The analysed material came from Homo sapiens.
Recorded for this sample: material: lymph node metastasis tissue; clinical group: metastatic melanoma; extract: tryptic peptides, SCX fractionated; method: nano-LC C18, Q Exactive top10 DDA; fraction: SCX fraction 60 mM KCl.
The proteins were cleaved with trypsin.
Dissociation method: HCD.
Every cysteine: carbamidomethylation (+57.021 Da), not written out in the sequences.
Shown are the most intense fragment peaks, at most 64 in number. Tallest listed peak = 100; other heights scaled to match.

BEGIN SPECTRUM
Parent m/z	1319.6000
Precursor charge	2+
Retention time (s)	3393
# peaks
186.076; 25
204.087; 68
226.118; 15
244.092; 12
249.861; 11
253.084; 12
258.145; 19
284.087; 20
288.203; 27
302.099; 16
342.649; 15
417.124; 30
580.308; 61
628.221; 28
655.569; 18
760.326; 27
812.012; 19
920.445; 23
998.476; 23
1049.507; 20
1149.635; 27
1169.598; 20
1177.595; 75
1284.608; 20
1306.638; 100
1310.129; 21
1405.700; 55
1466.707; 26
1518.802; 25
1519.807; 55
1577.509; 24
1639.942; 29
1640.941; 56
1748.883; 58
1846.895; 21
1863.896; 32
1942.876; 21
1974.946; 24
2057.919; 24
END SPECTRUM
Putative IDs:
#1 DGEDQTQDTELVETRPAGDGTFQK picked at isotope +1 | 90%
Calculated mass: 2636.1838 Da; Intensity explained: 59%; Bond coverage: 11 of 23; Observed mass: 2637.185 Da (M+1 peak)
Ion assignments: 226.118 internal PAG; 244.092 internal DQ; 258.145 y2-NH3; 284.087 b3-H2O; 302.099 b3; 417.124 b4; 580.308 y5; 628.221 b6-H2O; 920.445 y9; 1177.595 y11; 1306.638 y12; 1405.700 y13; 1518.802 y14; 1519.807 y14 iso1; 1748.883 y16; 1846.895 y17-NH3; 1863.896 y17; 1942.876 b18; 1974.946 y18-NH3; 2057.919 b19